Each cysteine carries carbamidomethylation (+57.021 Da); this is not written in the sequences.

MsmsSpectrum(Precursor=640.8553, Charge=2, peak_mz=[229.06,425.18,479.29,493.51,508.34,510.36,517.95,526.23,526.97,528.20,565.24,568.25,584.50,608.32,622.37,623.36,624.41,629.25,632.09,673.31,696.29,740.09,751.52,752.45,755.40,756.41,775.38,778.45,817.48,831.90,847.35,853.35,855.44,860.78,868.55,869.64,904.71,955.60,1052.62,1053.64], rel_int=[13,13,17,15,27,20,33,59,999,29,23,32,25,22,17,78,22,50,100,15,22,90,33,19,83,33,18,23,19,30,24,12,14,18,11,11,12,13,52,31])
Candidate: LDPSIFESLQK(+4.03) (confidence 0.99)
Elemental formula: C58H89[2H]4N13O19
Monoisotopic mass: 1279.6962 Da
Precursor error: -0.1 ppm
Bond coverage: 5 of 10
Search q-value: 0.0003
Source protein: RuvB-like 1 (RUVBL1, Q9Y265)
Matched peaks:
| m/z | ion |
|---|---|
| 479.29 | y4+ |
| 508.34 | b5-H2O+ |
| 517.95 | y9-H2O++ |
| 526.23 | b5+ |
| 526.97 | y9++ |
| 584.50 | y10++ |
| 608.32 | y5+ |
| 632.09 | precursor-H2O++ |
| 755.40 | y6+ |
| 756.41 | y6+ 13C |
| 1052.62 | y9+ |
| 1053.64 | y9+ 13C |

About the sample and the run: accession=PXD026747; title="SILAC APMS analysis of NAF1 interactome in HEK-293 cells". Species: Homo sapiens. Sample details: strain: Flp-In T-REx 293; material: cells; time: 3 h induction. Digestion of the proteins employed trypsin. Acquired on LTQ Orbitrap Elite. MS2 resolution: low (0.5 m/z tolerance).